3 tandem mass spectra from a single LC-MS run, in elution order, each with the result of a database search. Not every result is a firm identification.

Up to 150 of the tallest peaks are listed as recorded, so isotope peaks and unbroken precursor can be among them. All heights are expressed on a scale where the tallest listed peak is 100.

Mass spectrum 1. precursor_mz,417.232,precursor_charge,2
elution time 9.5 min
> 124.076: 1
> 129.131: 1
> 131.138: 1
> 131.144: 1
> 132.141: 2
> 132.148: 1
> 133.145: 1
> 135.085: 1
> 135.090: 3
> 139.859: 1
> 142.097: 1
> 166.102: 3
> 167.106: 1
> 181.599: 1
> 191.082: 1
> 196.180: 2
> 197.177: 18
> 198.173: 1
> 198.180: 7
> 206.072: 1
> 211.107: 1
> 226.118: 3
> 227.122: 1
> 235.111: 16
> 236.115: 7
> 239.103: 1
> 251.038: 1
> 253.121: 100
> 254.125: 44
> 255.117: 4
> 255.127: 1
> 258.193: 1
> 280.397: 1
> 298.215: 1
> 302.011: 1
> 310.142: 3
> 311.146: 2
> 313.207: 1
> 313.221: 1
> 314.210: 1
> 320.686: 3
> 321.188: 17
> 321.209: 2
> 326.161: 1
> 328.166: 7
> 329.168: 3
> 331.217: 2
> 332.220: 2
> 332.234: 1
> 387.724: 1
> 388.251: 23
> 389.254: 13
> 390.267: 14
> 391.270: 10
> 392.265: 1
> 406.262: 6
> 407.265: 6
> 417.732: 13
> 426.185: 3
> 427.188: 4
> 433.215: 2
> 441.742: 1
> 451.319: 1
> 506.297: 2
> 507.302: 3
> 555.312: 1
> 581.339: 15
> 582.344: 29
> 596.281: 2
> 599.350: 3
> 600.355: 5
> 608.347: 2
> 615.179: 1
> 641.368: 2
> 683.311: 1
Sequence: not identified

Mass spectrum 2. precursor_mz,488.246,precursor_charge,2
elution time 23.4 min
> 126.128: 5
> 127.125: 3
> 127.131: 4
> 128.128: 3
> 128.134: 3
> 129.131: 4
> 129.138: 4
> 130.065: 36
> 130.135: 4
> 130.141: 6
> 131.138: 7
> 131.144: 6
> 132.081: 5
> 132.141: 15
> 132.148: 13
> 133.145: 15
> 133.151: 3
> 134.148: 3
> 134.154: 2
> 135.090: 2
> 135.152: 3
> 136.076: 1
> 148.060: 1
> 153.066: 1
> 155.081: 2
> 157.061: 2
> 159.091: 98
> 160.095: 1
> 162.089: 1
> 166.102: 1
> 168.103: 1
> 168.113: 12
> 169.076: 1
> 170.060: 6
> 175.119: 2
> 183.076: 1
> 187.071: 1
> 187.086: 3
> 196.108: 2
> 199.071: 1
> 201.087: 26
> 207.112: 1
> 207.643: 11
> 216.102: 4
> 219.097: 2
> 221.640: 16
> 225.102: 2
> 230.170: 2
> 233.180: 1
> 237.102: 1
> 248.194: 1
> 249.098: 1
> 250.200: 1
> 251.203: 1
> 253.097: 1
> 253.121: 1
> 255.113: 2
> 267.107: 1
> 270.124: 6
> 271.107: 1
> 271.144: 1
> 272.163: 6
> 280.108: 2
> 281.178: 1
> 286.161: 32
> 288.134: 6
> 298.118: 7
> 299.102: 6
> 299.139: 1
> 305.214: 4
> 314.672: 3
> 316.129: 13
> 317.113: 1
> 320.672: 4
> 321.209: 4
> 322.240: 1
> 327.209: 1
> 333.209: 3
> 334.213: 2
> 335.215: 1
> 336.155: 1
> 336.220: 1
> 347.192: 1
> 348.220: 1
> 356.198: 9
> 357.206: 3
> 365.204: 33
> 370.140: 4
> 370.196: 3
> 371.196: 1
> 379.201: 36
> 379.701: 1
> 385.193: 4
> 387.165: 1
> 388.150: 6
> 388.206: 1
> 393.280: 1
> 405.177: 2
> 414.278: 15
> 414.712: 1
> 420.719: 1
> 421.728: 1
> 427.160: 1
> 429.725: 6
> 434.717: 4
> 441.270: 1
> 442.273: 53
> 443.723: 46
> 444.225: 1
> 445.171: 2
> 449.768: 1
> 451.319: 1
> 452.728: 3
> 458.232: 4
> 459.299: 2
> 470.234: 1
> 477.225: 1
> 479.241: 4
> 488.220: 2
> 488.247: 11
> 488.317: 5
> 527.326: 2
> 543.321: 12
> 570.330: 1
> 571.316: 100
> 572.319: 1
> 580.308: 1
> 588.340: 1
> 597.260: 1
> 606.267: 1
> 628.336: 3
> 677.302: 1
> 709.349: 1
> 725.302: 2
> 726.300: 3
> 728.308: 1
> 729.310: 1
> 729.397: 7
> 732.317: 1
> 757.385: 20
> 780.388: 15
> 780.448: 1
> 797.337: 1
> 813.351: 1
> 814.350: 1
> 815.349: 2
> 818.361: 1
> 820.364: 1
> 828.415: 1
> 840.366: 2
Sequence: no reliable match

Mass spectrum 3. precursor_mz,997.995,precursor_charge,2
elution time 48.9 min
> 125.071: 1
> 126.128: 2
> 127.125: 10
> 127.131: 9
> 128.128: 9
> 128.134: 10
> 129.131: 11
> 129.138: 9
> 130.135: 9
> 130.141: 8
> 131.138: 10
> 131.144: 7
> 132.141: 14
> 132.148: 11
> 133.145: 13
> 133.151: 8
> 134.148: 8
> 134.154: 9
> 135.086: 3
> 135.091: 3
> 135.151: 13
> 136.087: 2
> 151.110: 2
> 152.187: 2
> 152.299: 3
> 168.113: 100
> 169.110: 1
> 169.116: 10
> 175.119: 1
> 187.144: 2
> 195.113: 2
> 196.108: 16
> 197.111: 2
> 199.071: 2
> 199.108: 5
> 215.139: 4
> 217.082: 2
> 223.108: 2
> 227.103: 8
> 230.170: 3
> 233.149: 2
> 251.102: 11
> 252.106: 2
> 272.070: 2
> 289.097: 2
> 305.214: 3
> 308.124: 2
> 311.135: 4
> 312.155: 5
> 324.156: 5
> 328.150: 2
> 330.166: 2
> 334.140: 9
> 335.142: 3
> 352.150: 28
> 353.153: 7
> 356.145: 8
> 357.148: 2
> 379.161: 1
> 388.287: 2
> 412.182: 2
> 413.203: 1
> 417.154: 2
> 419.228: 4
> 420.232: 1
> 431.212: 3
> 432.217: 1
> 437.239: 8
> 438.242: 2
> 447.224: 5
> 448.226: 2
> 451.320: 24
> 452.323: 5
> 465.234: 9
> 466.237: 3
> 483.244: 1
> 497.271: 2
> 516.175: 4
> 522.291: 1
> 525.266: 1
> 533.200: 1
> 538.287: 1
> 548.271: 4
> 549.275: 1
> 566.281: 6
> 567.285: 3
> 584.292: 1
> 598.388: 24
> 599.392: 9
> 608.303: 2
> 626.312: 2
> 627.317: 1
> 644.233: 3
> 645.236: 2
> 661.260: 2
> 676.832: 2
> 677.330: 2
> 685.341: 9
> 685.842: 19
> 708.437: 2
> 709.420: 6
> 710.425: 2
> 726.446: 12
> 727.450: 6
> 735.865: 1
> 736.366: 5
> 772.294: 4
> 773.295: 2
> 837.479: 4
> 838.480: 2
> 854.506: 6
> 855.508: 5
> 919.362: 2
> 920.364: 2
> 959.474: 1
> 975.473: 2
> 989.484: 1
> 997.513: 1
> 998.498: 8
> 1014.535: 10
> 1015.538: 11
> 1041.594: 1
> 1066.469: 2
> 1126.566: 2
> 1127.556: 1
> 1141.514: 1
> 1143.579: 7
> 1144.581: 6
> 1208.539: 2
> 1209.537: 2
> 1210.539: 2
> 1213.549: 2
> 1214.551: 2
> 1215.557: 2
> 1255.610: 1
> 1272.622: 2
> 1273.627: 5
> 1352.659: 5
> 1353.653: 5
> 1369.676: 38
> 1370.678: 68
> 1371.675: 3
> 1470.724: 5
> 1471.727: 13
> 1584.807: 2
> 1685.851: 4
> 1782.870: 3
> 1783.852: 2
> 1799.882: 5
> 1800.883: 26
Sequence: no reliable match

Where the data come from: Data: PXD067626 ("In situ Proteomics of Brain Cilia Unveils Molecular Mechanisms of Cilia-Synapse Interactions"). Species sampled: Mus musculus. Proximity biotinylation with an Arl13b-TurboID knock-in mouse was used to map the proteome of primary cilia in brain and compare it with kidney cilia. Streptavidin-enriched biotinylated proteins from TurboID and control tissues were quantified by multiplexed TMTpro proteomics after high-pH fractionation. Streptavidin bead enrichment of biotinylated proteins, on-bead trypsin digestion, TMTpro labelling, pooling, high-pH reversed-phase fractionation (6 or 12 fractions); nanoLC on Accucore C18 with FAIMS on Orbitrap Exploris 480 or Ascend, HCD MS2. Sample conditions: extract: streptavidin-enriched biotinylated proteins; fraction: fraction 2. Proteolysis was carried out with trypsin. Ion dissociation was performed by HCD.